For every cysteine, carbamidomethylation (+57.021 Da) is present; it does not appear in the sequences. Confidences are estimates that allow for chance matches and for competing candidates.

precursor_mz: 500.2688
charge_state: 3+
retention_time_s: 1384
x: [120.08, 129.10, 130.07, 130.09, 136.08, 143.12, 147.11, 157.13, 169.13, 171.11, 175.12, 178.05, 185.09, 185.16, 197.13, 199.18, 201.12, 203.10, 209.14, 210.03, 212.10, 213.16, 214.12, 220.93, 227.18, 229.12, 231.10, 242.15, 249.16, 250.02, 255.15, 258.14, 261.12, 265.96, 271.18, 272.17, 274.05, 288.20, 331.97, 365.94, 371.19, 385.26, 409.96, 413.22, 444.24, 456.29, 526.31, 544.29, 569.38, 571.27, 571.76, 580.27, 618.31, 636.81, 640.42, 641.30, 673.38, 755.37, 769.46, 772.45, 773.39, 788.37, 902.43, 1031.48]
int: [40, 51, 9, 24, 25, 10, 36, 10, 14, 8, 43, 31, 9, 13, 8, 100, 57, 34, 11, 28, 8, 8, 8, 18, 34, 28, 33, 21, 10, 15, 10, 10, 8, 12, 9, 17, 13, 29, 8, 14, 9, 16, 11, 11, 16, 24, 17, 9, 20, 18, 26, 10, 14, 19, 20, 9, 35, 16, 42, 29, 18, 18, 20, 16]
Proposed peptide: LLIQEFHSSPAEK
Confidence: 99%
Calculated monoisotopic mass: 1497.7827 Da
Error: +1.2 ppm
Share of listed intensity explained: 33%
Backbone bonds with an ion: 7 of 12
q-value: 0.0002
Taxon: Homo sapiens
Order not shown by the fragments: E5-F6, P10-E12
Peak annotations: 120.08 [imm. F], 129.10 [y_1-H2O], 130.09 [y_1-NH3], 147.11 [y_1], 199.18 [a_2], 227.18 [b_2], 258.14 [y_2-H2O], 371.19 [internal IQE], 444.24 [y_4], 571.27 [y_10-H2O²⁺], 571.76 [y_10-NH3²⁺], 580.27 [y_10²⁺], 618.31 [y_6], 636.81 [y_11²⁺], 755.37 [y_7], 1031.48 [y_9]
Probable second peptide in the scan: TEEALALPR (2+), giving 175.12 [y_1], 231.10 [b_2], 272.17 [y_2], 385.26 [y_3], 456.29 [y_4], 569.38 [y_5], 769.46 [y_7]

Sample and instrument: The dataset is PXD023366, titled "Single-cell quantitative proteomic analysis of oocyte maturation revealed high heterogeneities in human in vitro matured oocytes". Source species: Homo sapiens. Conditions of this sample: material: oocyte (single cell); time: germinal vesicle stage; treatment: none (immature). The peptides come from proteins digested with trypsin. The instrument in this experiment was Q Exactive HF; ions were fragmented by HCD.